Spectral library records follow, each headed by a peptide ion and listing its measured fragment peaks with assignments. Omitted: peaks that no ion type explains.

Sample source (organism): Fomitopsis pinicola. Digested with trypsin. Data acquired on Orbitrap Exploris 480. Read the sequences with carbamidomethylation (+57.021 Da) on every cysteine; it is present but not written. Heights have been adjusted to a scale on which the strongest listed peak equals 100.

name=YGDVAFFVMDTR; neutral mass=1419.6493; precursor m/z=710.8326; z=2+
m/z,rel_int,assignment
120.08,38,imm. F
136.08,100,imm. Y
175.12,34,y1+
221.09,12,b2+
276.17,63,y2+
336.12,88,b3+
621.31,38,y5+
768.37,29,y6+
915.44,60,y7+
986.48,76,y8+
Confidence: confident, 99%

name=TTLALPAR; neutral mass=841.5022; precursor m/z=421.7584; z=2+
m/z,rel_int,assignment
175.12,54,y1+
185.09,27,b2-H2O+
203.10,28,b2+
298.18,19,b3-H2O+
326.18,17,y3-NH3+
343.21,49,y3+
456.29,39,y4+
527.33,99,y5+
640.42,100,y6+
Confidence: confident, 98%